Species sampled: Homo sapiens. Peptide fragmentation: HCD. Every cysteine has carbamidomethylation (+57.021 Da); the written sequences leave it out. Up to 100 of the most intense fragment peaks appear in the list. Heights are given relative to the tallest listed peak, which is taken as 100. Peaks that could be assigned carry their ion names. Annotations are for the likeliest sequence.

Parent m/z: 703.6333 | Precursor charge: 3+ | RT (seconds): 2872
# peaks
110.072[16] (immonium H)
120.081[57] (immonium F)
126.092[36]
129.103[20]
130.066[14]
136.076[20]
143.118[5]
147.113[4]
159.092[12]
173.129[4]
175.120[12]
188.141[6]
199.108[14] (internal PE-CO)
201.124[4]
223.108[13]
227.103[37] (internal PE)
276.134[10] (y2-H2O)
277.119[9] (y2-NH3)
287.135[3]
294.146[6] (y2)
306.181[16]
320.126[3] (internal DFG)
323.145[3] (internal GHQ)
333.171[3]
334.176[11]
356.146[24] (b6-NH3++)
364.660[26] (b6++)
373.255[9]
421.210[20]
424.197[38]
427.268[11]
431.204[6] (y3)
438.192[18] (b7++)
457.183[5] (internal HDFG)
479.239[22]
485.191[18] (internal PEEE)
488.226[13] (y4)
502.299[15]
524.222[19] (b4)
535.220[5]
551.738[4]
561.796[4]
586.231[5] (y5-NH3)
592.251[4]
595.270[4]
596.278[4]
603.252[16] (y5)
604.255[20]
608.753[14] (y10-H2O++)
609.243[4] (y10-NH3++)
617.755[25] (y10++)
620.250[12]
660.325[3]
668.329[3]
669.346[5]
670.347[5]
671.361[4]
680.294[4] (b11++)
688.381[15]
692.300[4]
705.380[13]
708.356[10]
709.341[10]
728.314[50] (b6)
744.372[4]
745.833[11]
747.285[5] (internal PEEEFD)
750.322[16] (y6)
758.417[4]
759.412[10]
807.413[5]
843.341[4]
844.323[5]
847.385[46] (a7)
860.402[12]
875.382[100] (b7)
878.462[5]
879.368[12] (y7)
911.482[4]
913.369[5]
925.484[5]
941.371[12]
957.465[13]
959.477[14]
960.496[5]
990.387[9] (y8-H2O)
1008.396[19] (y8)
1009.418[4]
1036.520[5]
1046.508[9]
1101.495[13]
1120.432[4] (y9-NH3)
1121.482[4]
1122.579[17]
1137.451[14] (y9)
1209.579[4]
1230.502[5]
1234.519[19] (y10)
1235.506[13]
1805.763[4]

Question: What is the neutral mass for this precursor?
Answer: It comes to 2107.878 Da, via (m/z − 1.00728) × 3.

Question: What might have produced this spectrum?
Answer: DRHDFGFPEEEFDGHQF
Est. probability: 0.99

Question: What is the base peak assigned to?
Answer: The ion b7 accounts for m/z 875.382: the first 7 residues (DRHDFGF), charge 1+.

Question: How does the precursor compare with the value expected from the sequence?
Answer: That is an error of +5.7 ppm, since the calculated m/z is 703.6293.

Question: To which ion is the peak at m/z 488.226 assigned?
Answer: Peak m/z 488.226 -> y4: the last 4 residues (GHQF), charge 1+.